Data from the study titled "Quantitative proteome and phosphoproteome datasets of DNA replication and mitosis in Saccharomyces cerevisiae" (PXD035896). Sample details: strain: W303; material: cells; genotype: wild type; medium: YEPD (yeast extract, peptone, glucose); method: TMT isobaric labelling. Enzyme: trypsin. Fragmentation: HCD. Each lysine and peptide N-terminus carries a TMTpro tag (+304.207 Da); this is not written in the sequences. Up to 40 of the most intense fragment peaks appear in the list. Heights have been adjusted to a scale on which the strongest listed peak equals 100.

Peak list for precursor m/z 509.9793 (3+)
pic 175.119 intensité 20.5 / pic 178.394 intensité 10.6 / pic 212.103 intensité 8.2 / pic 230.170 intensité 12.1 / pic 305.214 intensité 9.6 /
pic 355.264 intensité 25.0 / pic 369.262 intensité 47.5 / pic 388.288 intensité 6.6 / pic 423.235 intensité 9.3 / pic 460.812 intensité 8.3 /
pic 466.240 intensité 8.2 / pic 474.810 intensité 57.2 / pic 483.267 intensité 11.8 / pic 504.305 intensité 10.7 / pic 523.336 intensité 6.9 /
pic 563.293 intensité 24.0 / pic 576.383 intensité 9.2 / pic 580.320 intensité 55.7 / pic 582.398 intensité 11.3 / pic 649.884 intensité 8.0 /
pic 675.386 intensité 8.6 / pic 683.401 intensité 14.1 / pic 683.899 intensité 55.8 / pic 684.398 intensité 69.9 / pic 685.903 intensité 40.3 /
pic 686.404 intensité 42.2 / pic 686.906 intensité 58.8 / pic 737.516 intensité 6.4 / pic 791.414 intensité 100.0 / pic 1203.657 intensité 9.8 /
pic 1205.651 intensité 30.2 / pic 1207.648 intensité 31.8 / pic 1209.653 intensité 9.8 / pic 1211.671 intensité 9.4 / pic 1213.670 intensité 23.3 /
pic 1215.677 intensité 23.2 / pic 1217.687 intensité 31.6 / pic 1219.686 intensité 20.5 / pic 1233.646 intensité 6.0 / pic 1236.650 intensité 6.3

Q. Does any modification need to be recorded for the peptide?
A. No, nothing to report.

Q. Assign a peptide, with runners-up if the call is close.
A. KPNPPPNR
Confidence in the match: 0.98

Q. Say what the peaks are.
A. y1 (175.12), whole tag (305.21), b1++ (369.26), y4-NH3 (466.24), b3++ (474.81), y4 (483.27), p-NH3+++ (504.31), b4++ (523.34), y5-NH3 (563.29), y5 (580.32), b1 (737.52), y7 (791.41)

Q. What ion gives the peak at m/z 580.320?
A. Peak m/z 580.320 -> y5: the last 5 residues (PPPNR), charge 1+.

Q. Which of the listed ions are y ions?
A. y1, y4, y5 and y7.

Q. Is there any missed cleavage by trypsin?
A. No.

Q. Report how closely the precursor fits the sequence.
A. The error is -1.2 ppm relative to the theoretical m/z of 509.9799.